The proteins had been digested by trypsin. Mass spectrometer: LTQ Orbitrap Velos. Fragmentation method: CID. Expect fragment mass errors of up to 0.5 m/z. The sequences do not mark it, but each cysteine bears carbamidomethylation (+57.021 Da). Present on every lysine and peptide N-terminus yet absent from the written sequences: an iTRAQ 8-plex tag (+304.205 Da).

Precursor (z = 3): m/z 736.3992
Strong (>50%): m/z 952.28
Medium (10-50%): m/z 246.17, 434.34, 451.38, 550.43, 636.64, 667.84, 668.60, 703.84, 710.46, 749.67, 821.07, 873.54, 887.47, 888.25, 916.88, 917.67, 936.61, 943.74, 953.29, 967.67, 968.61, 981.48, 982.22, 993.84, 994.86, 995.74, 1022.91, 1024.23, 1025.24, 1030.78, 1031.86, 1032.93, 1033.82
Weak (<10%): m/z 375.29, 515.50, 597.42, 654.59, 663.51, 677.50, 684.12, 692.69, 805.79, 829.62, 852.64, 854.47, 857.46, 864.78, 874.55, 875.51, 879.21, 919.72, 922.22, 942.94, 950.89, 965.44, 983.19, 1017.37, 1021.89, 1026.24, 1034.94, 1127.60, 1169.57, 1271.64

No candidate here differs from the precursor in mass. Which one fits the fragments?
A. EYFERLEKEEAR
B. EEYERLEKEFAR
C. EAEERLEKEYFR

A fits best. Matching the b and y ions to the spectrum gives 16 for A, 5 for B and 6 for C.

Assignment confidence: 99%
Peak labels:
* 246.17 = y2
* 375.29 = y3
* 936.61 = y5
* 667.84 = y8^2
* 887.47 = y11^2
* 434.34 = b1
* 597.42 = b2
* 873.54 = b4
* 515.50 = b5^2
* 1271.64 = b7
* 636.64 = b7^2
* 852.64 = b8^2
* 981.48 = b10^2
* 1017.37 = b11^2
* 919.72 = y5-NH3
* 874.55 = b4 M+1